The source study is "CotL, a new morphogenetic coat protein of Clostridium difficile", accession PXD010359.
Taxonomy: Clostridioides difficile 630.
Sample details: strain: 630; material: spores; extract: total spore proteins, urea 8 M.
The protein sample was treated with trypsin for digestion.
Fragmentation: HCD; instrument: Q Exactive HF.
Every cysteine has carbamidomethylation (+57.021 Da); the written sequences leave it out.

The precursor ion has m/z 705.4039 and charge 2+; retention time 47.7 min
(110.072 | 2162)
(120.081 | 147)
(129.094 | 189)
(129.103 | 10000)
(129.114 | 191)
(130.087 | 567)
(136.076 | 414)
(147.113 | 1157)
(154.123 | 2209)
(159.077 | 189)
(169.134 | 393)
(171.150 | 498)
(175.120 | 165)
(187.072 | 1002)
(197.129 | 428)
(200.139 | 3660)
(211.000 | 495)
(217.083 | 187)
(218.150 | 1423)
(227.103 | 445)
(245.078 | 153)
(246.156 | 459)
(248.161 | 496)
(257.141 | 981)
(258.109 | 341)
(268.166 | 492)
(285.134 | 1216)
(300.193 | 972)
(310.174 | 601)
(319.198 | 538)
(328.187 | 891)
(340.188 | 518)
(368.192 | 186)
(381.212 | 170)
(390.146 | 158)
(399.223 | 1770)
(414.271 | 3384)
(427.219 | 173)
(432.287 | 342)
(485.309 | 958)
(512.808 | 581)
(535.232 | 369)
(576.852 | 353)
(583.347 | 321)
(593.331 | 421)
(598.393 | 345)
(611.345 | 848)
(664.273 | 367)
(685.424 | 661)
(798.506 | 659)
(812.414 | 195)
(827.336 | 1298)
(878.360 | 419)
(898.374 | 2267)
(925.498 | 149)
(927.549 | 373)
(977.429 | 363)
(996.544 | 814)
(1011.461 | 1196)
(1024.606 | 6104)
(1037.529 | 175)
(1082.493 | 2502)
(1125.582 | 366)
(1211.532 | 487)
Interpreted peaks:
ion	m/z
y1 +K	147.113
y2 +A	218.150
y4 +PV	414.271
y5 +A	485.309
y6 +L	598.393
y7 +S	685.424
y8 +L	798.506
y9 +E	927.549
y10 +P	1024.606
y10(2+)	512.808
y11(2+) +K	576.852
b2 +GE	187.072
b3 +A	258.109
b8	812.414
b9 +L	925.498
b10 +A	996.544
y1-18	129.103
y1-17	130.087
y2-18	200.139
y3-17	300.193
b4-18	368.192
a2	159.077
internal APV	268.166
internal PEL	340.188
internal PELS	427.219
internal PELSLA	611.345
Candidates, best first:
#1 GEAKPELSLAPVAK 99%
Mods: none
Formula: C63H108N16O20
Calculated monoisotopic mass: 1408.7926 Da
Intensity explained: 58%
Cleavages seen: 11 of 13
Protein: Phosphoglycerate kinase (pgk, Q181T8)
Position in protein: 68-81
Precursor neutral mass: 1408.793 Da
Stretches of unproven order: G1-E2, P11-V12